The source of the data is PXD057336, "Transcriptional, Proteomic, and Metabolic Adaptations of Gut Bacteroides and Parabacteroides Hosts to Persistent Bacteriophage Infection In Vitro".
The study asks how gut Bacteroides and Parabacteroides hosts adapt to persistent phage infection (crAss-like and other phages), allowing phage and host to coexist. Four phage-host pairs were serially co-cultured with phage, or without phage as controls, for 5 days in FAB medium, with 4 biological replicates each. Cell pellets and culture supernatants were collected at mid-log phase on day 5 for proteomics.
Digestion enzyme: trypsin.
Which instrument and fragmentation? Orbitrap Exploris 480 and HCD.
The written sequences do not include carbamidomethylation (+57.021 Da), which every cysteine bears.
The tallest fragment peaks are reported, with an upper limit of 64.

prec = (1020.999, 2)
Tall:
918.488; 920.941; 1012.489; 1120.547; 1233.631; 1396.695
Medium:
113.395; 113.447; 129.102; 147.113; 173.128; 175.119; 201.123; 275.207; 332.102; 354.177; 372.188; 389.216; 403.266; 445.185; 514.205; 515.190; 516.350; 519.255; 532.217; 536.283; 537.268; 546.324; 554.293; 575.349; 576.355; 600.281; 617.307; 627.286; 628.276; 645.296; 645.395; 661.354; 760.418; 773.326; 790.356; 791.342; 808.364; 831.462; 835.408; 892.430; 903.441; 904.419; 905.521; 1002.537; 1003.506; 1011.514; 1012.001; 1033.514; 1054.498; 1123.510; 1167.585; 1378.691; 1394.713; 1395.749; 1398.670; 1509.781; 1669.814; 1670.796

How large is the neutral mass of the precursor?
It is 2039.983 Da, since (m/z − 1.00728) × 2 gives that value.

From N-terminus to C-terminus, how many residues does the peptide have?
18 amino acid residues.

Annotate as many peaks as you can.
y1 +K (147.113) | y2 +K (275.207) | y3 +Q (403.266) | y4 +I (516.350) | y5 +E (645.395) | y6 +D (760.418) | y7 +A (831.462) | y8 +S (918.488) | y9 +D (1033.514) | y10 +S (1120.547) | y11 +L (1233.631) | y12 +Y (1396.695) | y13 +I (1509.781) | y14 +C (1669.814) | y14++ (835.408) | y15++ +N (892.430) | y16++ +G (920.941) | b2 +SL (201.123) | b4 +GN (372.188) | b5 +C (532.217) | b6 +I (645.296) | b7 +Y (808.364) | b10 +LSD (1123.510) | y1-H2O (129.102) | y12-H2O (1378.691) | b4-H2O (354.177) | b5-H2O (514.205) | b5-NH3 (515.190) | b6-H2O (627.286) | b6-NH3 (628.276) | b7-H2O (790.356) | b7-NH3 (791.342) | b8-H2O (903.441) | b8-NH3 (904.419) | a2 (173.128) | a6 (617.307) | precursor-H2O++ (1012.001) | precursor-NH3++ (1012.489) | int. GNC (332.102) | int. LGNC (445.185)

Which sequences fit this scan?
SLGNCIYLSDSADEIQKK (99%)

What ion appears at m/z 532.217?
mz=532.217; ion=b5; description=the first 5 residues (SLGNC), charge 1+